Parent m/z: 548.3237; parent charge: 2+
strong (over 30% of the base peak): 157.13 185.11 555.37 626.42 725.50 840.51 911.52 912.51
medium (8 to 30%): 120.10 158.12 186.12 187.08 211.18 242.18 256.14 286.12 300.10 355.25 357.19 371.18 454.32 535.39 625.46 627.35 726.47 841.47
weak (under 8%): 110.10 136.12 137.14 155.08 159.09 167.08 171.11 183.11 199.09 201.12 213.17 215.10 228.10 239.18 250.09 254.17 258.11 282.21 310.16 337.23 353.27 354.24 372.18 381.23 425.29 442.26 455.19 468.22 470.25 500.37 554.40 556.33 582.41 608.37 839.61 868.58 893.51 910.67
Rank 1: ALADVATVLGR(+10.01) (0.99)
Chemical formula: C41[13C]6H84N10[15N]4O15 | Theoretical neutral mass: 1094.6323 Da | Mass error: +0.5 ppm | Share of listed intensity explained: 73% | Cleavages seen: 8 of 10 | Species: Homo sapiens | Observed mass: 1094.633 Da
Fragment annotation:
157.13,a2
185.11,y1 or b2
228.10,a3
242.18,y2
256.14,b3
337.23,y3-H2O
353.27,b4-H2O
355.25,y3
371.18,b4
442.26,a5
454.32,y4
455.19,y4 M+1
470.25,b5
555.37,y5
556.33,y5 M+1
608.37,y6-H2O
626.42,y6
627.35,y6 M+1
725.50,y7
726.47,y7 M+1
840.51,y8
841.47,y8 M+1
911.52,y9
912.51,y9 M+1

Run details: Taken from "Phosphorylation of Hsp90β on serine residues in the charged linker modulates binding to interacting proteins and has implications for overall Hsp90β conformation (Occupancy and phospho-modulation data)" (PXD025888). organism=Homo sapiens. Acquisition was done on Orbitrap Fusion. Fragment m/z values are accurate only to about 0.5.